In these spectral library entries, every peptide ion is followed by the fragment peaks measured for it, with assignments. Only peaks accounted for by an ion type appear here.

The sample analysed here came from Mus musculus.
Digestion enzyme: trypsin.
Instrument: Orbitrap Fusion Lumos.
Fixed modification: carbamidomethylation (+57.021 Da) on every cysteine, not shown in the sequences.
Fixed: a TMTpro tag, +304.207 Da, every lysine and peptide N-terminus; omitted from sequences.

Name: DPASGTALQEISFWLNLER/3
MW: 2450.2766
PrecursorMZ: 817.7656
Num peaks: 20
120.080 849 imm. F
159.091 232 imm. W
175.119 475 y1
305.214 409 intact tag
420.241 657 b1
531.289 209 y4
588.333 999 b3
644.372 168 y5
675.362 171 b4
732.384 245 b5
815.421 776 b6-H2O
830.451 335 y6
833.431 208 b6
886.458 718 b7-H2O
904.468 610 b7
977.521 152 y7
978.523 169 y7 M+1
1064.551 912 y8
1177.636 319 y9
1434.732 236 y11
Probability: 99%

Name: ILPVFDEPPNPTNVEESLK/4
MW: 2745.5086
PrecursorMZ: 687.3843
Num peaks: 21
120.081 207 imm. F
305.214 119 intact tag
309.156 115 internal PPN
313.151 46 internal NPT
390.304 75 a1
418.298 362 b1
451.320 999 y1
459.224 91 internal PVFD
531.382 887 b2
564.404 165 y2
621.300 137 internal PPNPTN
628.435 145 b3
651.436 347 y3
699.508 77 a4
727.503 432 b4
780.484 182 y4
874.571 83 b5
909.520 116 y5
989.597 125 b6
1118.640 241 b7
1628.880 175 y12
Probability: 99%

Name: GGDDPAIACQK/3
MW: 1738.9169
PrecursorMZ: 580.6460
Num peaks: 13
232.075 40 internal AC
289.096 32 internal CQ
305.214 241 intact tag
451.320 371 y1
534.284 136 b3
562.352 221 y2-NH3
631.300 31 b4-H2O
649.311 999 b4
739.408 131 y3
746.364 73 b5
789.406 148 a6
810.447 99 y4
817.400 541 b6
Probability: 99%

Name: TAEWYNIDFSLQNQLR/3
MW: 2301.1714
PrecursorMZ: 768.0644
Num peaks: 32
120.081 360 imm. F
136.076 769 imm. Y
158.092 67 y1-NH3
159.092 365 imm. W
175.119 354 y1
200.139 99 internal NI-CO
201.123 79 internal SL
228.134 64 internal NI
235.108 71 internal FS
243.109 71 internal QN
278.114 109 internal YN
288.203 85 y2
305.215 346 intact tag
406.262 140 b1
416.262 60 y3
477.299 183 b2
530.305 173 y4
578.347 131 a3
606.342 999 b3
658.363 215 y5
764.426 226 a4
771.446 209 y6
792.421 786 b4
858.479 360 y7
927.489 61 a5
955.484 189 b5
1005.546 483 y8
1069.525 303 b6
1103.551 106 y9-NH3
1120.573 533 y9
1233.656 103 y10
1347.698 120 y11
Probability: 99%